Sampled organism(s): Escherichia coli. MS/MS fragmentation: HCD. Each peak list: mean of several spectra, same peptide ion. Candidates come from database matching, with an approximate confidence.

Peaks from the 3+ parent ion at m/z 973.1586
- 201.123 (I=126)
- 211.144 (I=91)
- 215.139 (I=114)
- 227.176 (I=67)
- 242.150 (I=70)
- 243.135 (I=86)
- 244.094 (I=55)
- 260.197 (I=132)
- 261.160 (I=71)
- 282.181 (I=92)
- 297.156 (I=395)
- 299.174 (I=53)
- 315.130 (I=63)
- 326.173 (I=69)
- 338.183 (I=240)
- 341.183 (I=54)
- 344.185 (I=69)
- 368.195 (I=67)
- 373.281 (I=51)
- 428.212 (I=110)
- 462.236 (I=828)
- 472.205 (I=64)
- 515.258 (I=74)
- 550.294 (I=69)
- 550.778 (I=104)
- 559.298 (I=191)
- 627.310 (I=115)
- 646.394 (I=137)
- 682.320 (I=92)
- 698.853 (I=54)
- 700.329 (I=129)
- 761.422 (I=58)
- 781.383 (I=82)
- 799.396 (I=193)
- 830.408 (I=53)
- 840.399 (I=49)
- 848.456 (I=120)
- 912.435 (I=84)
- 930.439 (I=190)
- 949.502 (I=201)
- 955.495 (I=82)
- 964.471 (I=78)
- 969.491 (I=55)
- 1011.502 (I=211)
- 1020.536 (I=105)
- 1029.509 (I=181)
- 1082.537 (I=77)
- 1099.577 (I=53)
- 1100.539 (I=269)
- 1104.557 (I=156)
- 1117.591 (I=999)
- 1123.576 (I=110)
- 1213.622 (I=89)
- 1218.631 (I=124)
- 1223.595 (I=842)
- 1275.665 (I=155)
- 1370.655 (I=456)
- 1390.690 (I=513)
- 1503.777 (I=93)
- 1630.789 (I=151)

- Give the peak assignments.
  y2 (260.20); y3 (373.28); y5 (646.39); y6 (761.42); y7 (848.46); y8 (949.50); y9 (1020.54); y10 (1117.59); y10^2 (559.30); y11 (1218.63); y12 (1275.67); y13 (1390.69); y14 (1503.78); b3 (242.15); b5 (428.21); b9 (700.33); b10 (799.40); b11 (930.44); b12 (1029.51); b13 (1100.54); b14 (1213.62); y10-H2O (1099.58); y10-H2O^2 (550.29); b9-H2O (682.32); b10-H2O (781.38); b11-H2O (912.44); b12-H2O (1011.50); b13-H2O (1082.54); internal-SL (201.12); internal-LL (227.18); internal-DAG (244.09); internal-ALN (299.17); internal-PATSD (472.21)

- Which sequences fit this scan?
  AGLDAGSGAVMVALNSLN[Deamidated]GTPATSDSWLLK [0.99]

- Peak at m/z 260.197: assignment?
  It is y2 at m/z 260.197: the last 2 residues (LK), charge 1+.